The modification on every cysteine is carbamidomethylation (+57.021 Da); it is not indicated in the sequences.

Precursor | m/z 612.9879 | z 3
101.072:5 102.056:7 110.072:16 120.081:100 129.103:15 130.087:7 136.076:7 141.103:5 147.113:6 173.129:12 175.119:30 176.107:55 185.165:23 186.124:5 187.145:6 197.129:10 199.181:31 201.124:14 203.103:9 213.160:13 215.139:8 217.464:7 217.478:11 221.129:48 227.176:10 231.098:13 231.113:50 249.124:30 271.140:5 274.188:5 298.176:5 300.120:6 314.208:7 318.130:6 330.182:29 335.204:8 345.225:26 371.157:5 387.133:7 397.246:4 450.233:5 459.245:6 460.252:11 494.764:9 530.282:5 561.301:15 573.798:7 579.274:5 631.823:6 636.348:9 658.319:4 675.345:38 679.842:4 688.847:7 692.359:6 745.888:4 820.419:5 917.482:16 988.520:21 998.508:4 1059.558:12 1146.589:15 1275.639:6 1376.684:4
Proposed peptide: FTVLTESAAK[GG]NTDAVR
Conf.: 0.99
Formula: C78H129N23O28
Precursor mass error: +2.2 ppm
Share of listed intensity explained: 71%
Backbone bonds with an ion: 13 of 15
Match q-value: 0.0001
Species: Homo sapiens
What each peak is:
| m/z | ion |
|---|---|
| 120.081 | imm. F |
| 231.113 | b2-H2O |
| 221.129 | a2 |
| 675.345 | y6 |
| 175.119 | y1 |
| 249.124 | b2 |
| 330.182 | b3-H2O |
| 345.225 | y3 |
| 185.165 | int(VL-CO) |
| 988.520 | y8 |
| 917.482 | y7 |
| 1146.589 | y10 |
| 561.301 | y5 |
| 201.124 | int(TV) |
| 213.160 | int(VL) |
| 231.098 | int(TE) |
| 1059.558 | y9 |
| 173.129 | int(TV-CO) |
| 460.252 | y4 |
| 197.129 | int(LT-H2O) |
| 494.764 | y8²⁺ |
| 203.103 | int(TE-CO) |
| 215.139 | int(LT) |
| 688.847 | y12²⁺ |
| 573.798 | y10²⁺ |
| 314.208 | int(TVL) |
| 102.056 | imm. E |
| 187.145 | int(LT-CO) |
| 1275.639 | y11 |
| 459.245 | y7²⁺ |
| 318.130 | int(TES) |
| 300.120 | int(TES-H2O) |
| 274.188 | y2 |
| 530.282 | y9²⁺ |
| 1376.684 | y12 |
| 679.842 | y12-H2O²⁺ |
| 658.319 | y6-NH3 |

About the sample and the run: organism=Homo sapiens. The digesting enzyme was trypsin. Note that the data were acquired on Q Exactive with HCD fragmentation.